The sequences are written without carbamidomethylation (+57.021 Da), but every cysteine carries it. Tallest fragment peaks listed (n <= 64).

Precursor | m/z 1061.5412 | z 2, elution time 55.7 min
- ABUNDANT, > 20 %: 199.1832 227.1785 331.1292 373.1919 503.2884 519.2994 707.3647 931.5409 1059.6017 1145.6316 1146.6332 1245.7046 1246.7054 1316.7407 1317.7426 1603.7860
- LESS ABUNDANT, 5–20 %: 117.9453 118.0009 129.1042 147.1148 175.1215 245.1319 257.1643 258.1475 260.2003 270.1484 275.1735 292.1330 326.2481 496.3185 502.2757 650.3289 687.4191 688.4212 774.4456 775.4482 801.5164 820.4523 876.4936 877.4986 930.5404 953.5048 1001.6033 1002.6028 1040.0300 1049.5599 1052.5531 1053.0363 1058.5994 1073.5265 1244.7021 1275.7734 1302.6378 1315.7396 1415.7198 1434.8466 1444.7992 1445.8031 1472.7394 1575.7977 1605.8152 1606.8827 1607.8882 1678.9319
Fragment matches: 147.1148 (y1 +K), 275.1735 (y2 +Q), 519.2994 (y4 +PF), 707.3647 (y6 +GM), 820.4523 (y7 +L), 1049.5599 (y9 +TQ), 953.5048 (y16++), 1073.5265 (b9), 1302.6378 (b11 +TQ), 1415.7198 (b12 +L), 1472.7394 (b13 +G), 1603.7860 (b14 +M), 129.1042 (y1-H2O), 257.1643 (y2-H2O), 258.1475 (y2-NH3), 502.2757 (y4-NH3), 1575.7977 (a14), 1053.0363 (p-NH3++), 373.1919 (int(PFQ))
Leading candidate: TDEESRELLTQLGMPFQK, probability 90%
Mods: none
Monoisotopic mass: 2121.0412 Da
Mass error: +12.5 ppm
Share of listed intensity explained: 32%
Cleavages seen: 8 of 17
Neutral mass: 2121.068 Da

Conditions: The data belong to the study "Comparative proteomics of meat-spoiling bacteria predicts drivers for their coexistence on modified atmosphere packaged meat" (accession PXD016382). Conditions of this sample: material: bacterial cells; medium: meat simulation medium; time: exponential growth phase. Digestion enzyme: trypsin. Tandem mass spectra were obtained on Q Exactive HF-X by means of HCD fragmentation.